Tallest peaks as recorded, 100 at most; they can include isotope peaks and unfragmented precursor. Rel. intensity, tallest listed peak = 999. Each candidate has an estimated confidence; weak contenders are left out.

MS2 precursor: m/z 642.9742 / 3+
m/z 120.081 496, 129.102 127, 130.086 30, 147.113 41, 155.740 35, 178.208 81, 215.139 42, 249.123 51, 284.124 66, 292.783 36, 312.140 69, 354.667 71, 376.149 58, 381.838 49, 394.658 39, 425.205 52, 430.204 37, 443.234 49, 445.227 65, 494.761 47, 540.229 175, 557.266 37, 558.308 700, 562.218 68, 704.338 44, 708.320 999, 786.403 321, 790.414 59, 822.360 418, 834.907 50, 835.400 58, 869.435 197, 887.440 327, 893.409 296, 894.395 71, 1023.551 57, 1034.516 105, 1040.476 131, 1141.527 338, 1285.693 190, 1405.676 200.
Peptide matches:
1. KQGMLPMTFANPADYDK	99%
PTMs: none
Formula: C85H131N21O26S2
Explained intensity: 80%
Cleavages seen: 10 of 16
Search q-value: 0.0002
Observed mass: 1925.901 Da
Annotated peaks: {"120.081": "b2-18(2+)", "129.102": "y1-18", "130.086": "y1-17", "147.113": "y1", "249.123": "int. TF", "284.124": "int. PAD", "354.667": "y6(2+)", "425.205": "y3", "443.234": "int. LPMT", "445.227": "b4", "540.229": "y4", "558.308": "b5", "562.218": "int. PADYD", "708.320": "y6", "786.403": "b7", "822.360": "y7", "869.435": "b8-18", "887.440": "b8", "893.409": "y8", "1034.516": "b9", "1040.476": "y9", "1141.527": "y10"}

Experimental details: The study covers Spodoptera frugiperda and Trichoplusia ni. Experimental condition: strain: High Five; material: cells; extract: tryptic peptides, high pH reversed-phase prefractionated; method: MaxQuant Andromeda peak list, HCD FTMS. The enzyme used for digestion was trypsin. Peaks come from MaxQuant's processed lists, in which most multiply charged fragments are given as 1+.